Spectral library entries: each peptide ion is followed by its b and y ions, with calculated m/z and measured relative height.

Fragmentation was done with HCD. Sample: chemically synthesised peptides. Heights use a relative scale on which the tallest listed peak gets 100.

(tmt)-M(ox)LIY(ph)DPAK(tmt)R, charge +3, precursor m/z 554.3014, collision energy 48
(175.119,19.0) y1
(266.692,2.0) y2 2+
(302.211,2.0) y3 2+
(350.737,100.0) y4 2+
(377.206,4.0) b1
(490.290,2.0) b2
(603.374,1.0) b3
(700.467,3.0) y4

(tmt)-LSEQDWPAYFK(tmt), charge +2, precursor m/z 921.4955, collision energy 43
(343.254,43.0) b1
(376.276,44.0) y1
(430.286,22.0) b2
(523.344,30.0) y2
(559.329,28.0) b3
(686.407,21.0) y3
(687.387,16.0) b4
(757.445,7.0) y4
(802.414,100.0) b5
(854.497,37.0) y5
(988.494,11.0) b6
(1040.577,9.0) y6
(1085.547,2.0) b7
(1155.604,1.0) y7
(1156.584,4.0) b8
(1283.662,1.0) y8

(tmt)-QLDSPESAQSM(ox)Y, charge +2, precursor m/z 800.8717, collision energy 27
(182.081,2.0) y1
(329.117,32.0) y2
(358.229,4.0) b1
(416.149,38.0) y3
(471.313,9.0) b2
(544.207,8.0) y4
(586.340,37.0) b3
(615.244,3.0) y5
(673.372,56.0) b4
(702.276,5.0) y6
(770.425,2.0) b5
(899.467,64.0) b6
(928.372,10.0) y8
(986.499,50.0) b7
(1057.536,77.0) b8
(1185.595,100.0) b9
(1272.627,31.0) b10

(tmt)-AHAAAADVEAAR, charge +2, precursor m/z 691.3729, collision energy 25
(175.119,22.0) y1
(301.207,55.0) b1
(317.193,35.0) y3
(419.224,8.0) b7 2+
(438.266,36.0) b2
(446.236,4.0) y4
(468.759,5.0) b8 2+
(509.303,28.0) b3
(533.280,11.0) b9 2+
(541.273,23.0) y11 2+
(545.304,100.0) y5
(568.799,19.0) b10 2+
(580.340,17.0) b4
(651.378,13.0) b5
(722.415,5.0) b6
(731.368,9.0) y7
(802.405,12.0) y8
(837.442,87.0) b7
(873.442,22.0) y9
(944.480,18.0) y10
(1065.553,17.0) b9
(1081.538,27.0) y11
(1207.627,6.0) b11

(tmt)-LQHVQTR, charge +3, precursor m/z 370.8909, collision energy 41
(175.119,72.0) y1
(276.167,19.0) y2
(304.690,7.0) b3 2+
(343.254,100.0) b1
(404.225,47.0) y3
(471.313,83.0) b2
(503.294,38.0) y4
(608.372,7.0) b3

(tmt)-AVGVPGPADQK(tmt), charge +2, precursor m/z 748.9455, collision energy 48
(301.207,76.0) b1
(376.276,17.0) y1
(400.276,43.0) b2
(457.297,100.0) b3
(504.334,27.0) y2
(556.366,12.0) b4
(619.361,8.0) y3
(690.398,3.0) y4
(710.440,2.0) b6
(787.451,7.0) y5
(844.473,5.0) y6
(941.525,7.0) y7

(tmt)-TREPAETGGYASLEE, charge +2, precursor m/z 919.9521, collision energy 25
(148.060,1.0) y1
(277.103,6.0) y2
(331.218,2.0) b1
(390.187,3.0) y3
(477.219,3.0) y4
(487.319,2.0) b2
(507.775,1.0) b7 2+
(536.285,1.0) b8 2+
(548.256,2.0) y5
(564.796,2.0) b9 2+
(616.362,7.0) b3
(646.328,11.0) b10 2+
(681.846,25.0) b11 2+
(725.362,45.0) b12 2+
(781.904,43.0) b13 2+
(784.451,2.0) b5
(825.362,1.0) y8
(846.426,100.0) b14 2+
(913.494,8.0) b6
(926.410,3.0) y9
(1014.542,3.0) b7
(1071.563,2.0) b8
(1128.585,2.0) b9
(1223.543,4.0) y12
(1291.648,6.0) b10
(1362.685,8.0) b11
(1449.717,4.0) b12
(1508.686,1.0) y14
(1562.801,4.0) b13

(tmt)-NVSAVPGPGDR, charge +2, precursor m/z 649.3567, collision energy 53
(175.119,83.0) y1
(290.146,4.0) y2
(344.213,100.0) b1
(347.167,2.0) y3
(443.282,45.0) b2
(444.220,12.0) y4
(501.242,5.0) y5
(530.314,91.0) b3
(598.294,22.0) y6
(601.351,39.0) b4
(697.363,3.0) y7
(700.419,6.0) b5
(768.400,1.0) y8
(855.432,2.0) y9

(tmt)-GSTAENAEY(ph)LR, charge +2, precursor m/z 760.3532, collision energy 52
(175.119,100.0) y1
(287.192,23.0) b1
(288.203,15.0) y2
(374.224,27.0) b2
(475.271,39.0) b3
(531.233,11.0) y3
(546.308,39.0) b4
(660.275,2.0) y4
(675.351,41.0) b5
(731.312,3.0) y5
(789.394,26.0) b6
(845.355,2.0) y6
(860.431,6.0) b7
(989.474,2.0) b8

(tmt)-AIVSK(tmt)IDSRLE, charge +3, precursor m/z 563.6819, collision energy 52
(148.060,11.0) y1
(261.145,18.0) y2
(301.207,92.0) b1
(414.291,74.0) b2
(417.246,7.0) y3
(479.328,20.0) b5 2+
(504.278,100.0) y4
(513.360,31.0) b3
(535.871,1.0) b6 2+
(593.384,10.0) b7 2+
(600.392,15.0) b4
(619.305,6.0) y5
(732.389,3.0) y6
(1176.679,2.0) y8

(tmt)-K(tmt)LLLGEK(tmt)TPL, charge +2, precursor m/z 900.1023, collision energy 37
(229.155,18.0) y2
(587.428,100.0) b1
(687.460,24.0) y4
(700.512,62.0) b2
(735.505,75.0) b7 2+
(786.029,71.0) b8 2+
(813.596,64.0) b3
(816.503,7.0) y5
(873.524,29.0) y6
(926.680,42.0) b4
(983.702,15.0) b5
(986.608,19.0) y7
(1099.692,13.0) y8
(1112.744,43.0) b6
(1212.776,15.0) y9

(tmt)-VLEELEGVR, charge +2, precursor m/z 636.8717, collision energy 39
(175.119,95.0) y1
(274.187,6.0) y2
(329.239,59.0) b1
(331.209,75.0) y3
(442.323,27.0) b2
(460.251,5.0) y4
(571.365,42.0) b3
(573.336,31.0) y5
(700.408,100.0) b4
(702.378,25.0) y6
(813.492,37.0) b5
(831.421,18.0) y7
(942.535,26.0) b6
(944.505,48.0) y8
(999.556,37.0) b7

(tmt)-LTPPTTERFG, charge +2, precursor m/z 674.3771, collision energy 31
(223.108,6.0) y2
(343.254,40.0) b1
(379.209,12.0) y3
(404.203,1.0) y7 2+
(444.302,60.0) b2
(452.730,5.0) y8 2+
(508.251,2.0) y4
(563.327,30.0) b8 2+
(609.299,2.0) y5
(636.861,7.0) b9 2+
(710.347,2.0) y6
(739.455,11.0) b5
(807.400,11.0) y7
(840.503,9.0) b6
(904.452,100.0) y8
(969.545,14.0) b7
(1005.500,55.0) y9